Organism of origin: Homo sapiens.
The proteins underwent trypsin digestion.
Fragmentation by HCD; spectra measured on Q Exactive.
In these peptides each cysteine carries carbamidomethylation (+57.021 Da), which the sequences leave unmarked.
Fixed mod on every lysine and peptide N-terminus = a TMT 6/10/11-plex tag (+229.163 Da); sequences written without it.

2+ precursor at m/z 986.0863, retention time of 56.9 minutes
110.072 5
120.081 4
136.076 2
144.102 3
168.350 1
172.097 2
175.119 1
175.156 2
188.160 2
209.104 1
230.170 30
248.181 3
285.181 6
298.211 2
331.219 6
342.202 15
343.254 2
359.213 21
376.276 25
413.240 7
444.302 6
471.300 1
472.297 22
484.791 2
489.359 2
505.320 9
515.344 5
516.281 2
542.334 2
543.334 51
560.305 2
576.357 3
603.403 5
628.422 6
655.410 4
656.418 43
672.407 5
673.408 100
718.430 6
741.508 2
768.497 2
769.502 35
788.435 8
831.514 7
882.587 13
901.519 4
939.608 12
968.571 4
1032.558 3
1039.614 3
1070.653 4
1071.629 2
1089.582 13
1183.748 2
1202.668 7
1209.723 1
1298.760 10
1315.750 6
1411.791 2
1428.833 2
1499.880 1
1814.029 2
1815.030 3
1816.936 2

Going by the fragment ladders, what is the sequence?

The neutral mass is 1970.158 Da for the 2+ precursor at m/z 986.0863.

y ladder, starting at 19.018 for water plus a proton, read from the C-terminus:
y1 376.276: +357.258 = K(+229.16)
y2 505.320: +129.044 = E
y3 576.357: +71.037 = A
y4 673.408: +97.051 = P
y5 788.435: +115.027 = D
y6 901.519: +113.084 = L/I
y7 1032.558: +131.039 = M
y8 1089.582: +57.024 = G
y9 1202.668: +113.086 = L/I
y10 1315.750: +113.082 = L/I
y11 1428.833: +113.083 = L/I
y12 1499.880: +71.047 = A
Difference between MH+ and the last y ion: 471.29 = a gap that may be E + L/I, after taking off the terminal +229.16 (this step gives no order)

With a proton (1.007) as the starting point, the b ladder from the N-terminus reads:
b1 359.213: +358.206 = E with the terminal +229.16
b2 472.297: +113.084 = L/I
b3 543.334: +71.037 = A
b4 656.418: +113.084 = L/I
b5 769.502: +113.084 = L/I
b6 882.587: +113.085 = L/I
b7 939.608: +57.021 = G
b8 1070.653: +131.045 = M
b10 1298.760: +228.107 = a gap that may be D + L/I, or E + V, or M + P (this step gives no order)

The peptide matched here is ELAILLGMLDPAEK; its mass is calculated as 1970.153 Da. The mass differences alone cannot distinguish L from I.

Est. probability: 99%
Peak identities:
376.28 y1
505.32 y2
576.36 y3
673.41 y4
788.44 y5
901.52 y6
1032.56 y7
1089.58 y8
1202.67 y9
1315.75 y10
1428.83 y11
1499.88 y12
359.21 b1
472.30 b2
543.33 b3
656.42 b4
769.50 b5
882.59 b6
939.61 b7
1070.65 b8
1298.76 b10
331.22 a1
444.30 a2
515.34 a3
628.42 a4
741.51 a5
298.21 internal LAI
230.17 whole tag